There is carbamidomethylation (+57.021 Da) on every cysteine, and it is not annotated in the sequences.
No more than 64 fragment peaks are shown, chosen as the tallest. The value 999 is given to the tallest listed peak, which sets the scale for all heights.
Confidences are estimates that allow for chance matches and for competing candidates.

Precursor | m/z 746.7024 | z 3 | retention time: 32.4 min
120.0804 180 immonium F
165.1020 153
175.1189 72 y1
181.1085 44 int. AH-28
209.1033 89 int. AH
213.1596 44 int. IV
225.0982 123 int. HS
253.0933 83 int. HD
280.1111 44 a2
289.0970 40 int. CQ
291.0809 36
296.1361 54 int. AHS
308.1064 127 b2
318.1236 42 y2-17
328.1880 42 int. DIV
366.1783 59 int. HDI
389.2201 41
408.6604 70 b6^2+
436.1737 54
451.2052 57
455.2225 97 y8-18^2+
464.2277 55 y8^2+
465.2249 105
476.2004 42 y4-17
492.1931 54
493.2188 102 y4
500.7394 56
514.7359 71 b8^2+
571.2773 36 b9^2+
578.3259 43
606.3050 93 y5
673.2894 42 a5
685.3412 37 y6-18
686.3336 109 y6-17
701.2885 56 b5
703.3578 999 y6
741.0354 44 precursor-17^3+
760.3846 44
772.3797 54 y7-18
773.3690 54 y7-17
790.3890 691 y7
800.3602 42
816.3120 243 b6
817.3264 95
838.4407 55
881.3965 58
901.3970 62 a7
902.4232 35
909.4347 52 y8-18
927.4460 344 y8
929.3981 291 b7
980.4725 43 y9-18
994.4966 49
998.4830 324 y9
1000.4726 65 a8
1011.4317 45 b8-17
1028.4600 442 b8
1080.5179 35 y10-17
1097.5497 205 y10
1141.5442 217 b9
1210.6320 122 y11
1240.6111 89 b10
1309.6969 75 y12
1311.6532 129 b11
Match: FCQQHDIVIVAHSPLGTCR
P(correct): 99%
Theoretical neutral mass: 2237.0834 Da
Share of listed intensity explained: 87%
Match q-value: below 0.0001
Source protein: Aldo-keto reductase family 1 member D1 (Akr1d1, Q8VCX1)
Residues: 207-225

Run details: Material from Mus musculus was analysed. Experimental condition: material: liver; extract: carbamyl-lysine peptide immunoenrichment. Protein cleavage by trypsin. The peptide ions were fragmented by HCD; the mass spectrometer was Orbitrap Fusion Lumos.